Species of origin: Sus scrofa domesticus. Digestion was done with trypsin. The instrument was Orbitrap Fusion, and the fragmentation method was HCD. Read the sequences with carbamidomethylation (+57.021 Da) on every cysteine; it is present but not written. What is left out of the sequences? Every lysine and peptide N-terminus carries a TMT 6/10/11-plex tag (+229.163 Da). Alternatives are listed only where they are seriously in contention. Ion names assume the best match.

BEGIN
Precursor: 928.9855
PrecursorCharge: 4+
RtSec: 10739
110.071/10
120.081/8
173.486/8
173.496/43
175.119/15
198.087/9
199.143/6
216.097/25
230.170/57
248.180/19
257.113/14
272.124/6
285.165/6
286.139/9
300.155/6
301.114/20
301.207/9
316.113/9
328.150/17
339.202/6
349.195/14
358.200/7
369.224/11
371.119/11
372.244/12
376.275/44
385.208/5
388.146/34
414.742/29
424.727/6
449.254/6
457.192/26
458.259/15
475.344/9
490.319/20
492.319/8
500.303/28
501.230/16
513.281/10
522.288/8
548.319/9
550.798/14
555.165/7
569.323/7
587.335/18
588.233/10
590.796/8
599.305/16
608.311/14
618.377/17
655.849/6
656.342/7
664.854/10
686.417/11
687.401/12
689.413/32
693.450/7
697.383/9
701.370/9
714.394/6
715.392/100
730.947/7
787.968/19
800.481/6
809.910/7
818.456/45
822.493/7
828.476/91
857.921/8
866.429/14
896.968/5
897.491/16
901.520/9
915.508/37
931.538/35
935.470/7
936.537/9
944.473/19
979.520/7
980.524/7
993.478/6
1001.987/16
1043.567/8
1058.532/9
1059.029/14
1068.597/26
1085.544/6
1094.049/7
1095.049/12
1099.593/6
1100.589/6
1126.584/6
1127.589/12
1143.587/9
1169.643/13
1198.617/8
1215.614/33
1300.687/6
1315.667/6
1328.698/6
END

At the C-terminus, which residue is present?
Lysine (K)

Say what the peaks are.
y(1) +K at 376.275 | y(2) +N at 490.319 | y(3) +Q at 618.377 | y(4) +A at 689.413 | y(5) +E at 818.456 | y(6) +L at 931.538 | y(7) +H at 1068.597 | y(8) +T at 1169.643 | y(9) +M at 1300.687 | y(10)^2 +T at 701.370 | y(13)^2 +NTD at 866.429 | y(15)^2 +GV at 944.473 | y(16)^2 +D at 1001.987 | y(17)^2 +I at 1058.532 | y(18)^2 +A at 1094.049 | y(19)^2 +V at 1143.587 | b(1) +A at 301.207 | b(2) +A at 372.244 | b(3) +Q at 500.303 | b(4) +S at 587.335 | b(5) +Q at 715.392 | b(6) +L at 828.476 | b(7) +S at 915.508 | b(8) +Q at 1043.567 | b(9) +G at 1100.589 | b(10) +D at 1215.614 | b(11) +L at 1328.698 | y(13)-NH3^2 at 857.921 | y(15)-H2O^2 at 935.470 | y(16)-NH3^2 at 993.478 | y(18)-NH3^2 at 1085.544 | b(4)-H2O at 569.323 | b(5)-H2O at 697.383 | b(7)-H2O at 897.491 | a(5) at 687.401 | a(6) at 800.481 | int QS-H2O at 198.087 | int VV at 199.143 | int QS at 216.097 | int DGV at 272.124 | int GDL at 286.139 | int AID at 300.155 | int QGD at 301.114 | int GDLV at 385.208 | int SQGD at 388.146 | imm(H) at 110.071 | intact tag at 230.170 | y(17)^2 13C at 1059.029

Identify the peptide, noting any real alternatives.
AAQSQLSQGDLVVAIDGVNTDTMTHLEAQNK
Match probability: 99%

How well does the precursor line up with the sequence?
Calculation gives m/z 928.9859, hence an error of -0.4 ppm.

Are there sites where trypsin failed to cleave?
Zero missed sites.

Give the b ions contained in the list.
b1, b2, b3, b4, b5, b6, b7, b8, b9, b10 and b11.